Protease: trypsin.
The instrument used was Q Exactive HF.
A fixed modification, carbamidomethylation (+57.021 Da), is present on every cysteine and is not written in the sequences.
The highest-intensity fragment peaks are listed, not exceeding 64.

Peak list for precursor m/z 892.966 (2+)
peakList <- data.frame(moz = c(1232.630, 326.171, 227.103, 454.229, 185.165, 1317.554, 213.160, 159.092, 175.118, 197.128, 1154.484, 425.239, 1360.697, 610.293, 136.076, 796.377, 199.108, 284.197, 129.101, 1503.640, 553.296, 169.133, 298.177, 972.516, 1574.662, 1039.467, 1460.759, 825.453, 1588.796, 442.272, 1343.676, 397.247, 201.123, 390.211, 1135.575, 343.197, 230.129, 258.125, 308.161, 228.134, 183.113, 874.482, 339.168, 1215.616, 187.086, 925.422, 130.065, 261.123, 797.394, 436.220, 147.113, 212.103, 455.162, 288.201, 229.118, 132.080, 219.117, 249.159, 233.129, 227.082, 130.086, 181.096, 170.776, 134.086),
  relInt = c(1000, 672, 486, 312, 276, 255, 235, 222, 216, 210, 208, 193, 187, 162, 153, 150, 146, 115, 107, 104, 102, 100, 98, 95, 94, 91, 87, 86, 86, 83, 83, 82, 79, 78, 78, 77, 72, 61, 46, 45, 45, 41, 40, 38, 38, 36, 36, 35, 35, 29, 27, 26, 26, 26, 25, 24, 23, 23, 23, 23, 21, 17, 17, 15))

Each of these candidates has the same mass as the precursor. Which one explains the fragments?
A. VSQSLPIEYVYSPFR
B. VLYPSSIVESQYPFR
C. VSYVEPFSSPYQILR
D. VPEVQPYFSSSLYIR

Select D (VPEVQPYFSSSLYIR). b and y ions matched: 1 for A, 3 for B, 2 for C and 12 for D.

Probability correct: 99%
Marked peaks:
136.076,Y immonium
169.133,a2
175.118,y1
183.113,internal SL-H2O
197.128,b2
199.108,internal PE-CO
201.123,internal SL
227.103,internal PE
228.134,internal VQ
229.118,internal EV
233.129,internal PY-CO
261.123,internal PY
288.201,y2
298.177,a3
308.161,b3-H2O
326.171,b3
425.239,b4
454.229,internal PEVQ
553.296,b5
825.453,y7
972.516,y8
1135.575,y9
1232.630,y10
1360.697,y11
1588.796,y13
Looks chimeric with: VIAWYDNEWGYSQR (2+, m/z 893.91): b2 213.160, b3 284.197, y3 390.211, y5 610.293, y6 796.377, y9 1154.484, y10 1317.554, y12 1574.662